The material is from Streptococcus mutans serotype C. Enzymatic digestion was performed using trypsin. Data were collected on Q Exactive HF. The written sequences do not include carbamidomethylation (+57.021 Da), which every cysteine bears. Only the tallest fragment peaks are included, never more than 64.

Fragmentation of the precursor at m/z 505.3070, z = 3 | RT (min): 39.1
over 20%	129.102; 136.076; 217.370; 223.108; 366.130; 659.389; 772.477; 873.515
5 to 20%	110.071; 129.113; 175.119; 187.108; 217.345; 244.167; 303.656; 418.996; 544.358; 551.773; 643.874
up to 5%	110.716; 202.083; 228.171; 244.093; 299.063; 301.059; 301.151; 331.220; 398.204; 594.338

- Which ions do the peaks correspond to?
  129.102 y1-H2O
772.477 y6
659.389 y5
873.515 y7
544.358 y4
643.874 y11 2+
129.113 imm R
594.338 y10 2+
228.171 b2
301.151 internal-VSN

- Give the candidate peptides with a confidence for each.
  VKVSNLTLDQLRK [very high]

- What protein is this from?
  Phosphate-binding protein (IGS65_002585, A0AAX1K3K2), residues 117 to 129.

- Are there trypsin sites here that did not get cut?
  After K2 and R12; 2 in total.

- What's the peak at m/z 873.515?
  m/z 873.515: y7, the last 7 residues (TLDQLRK), charge 1+.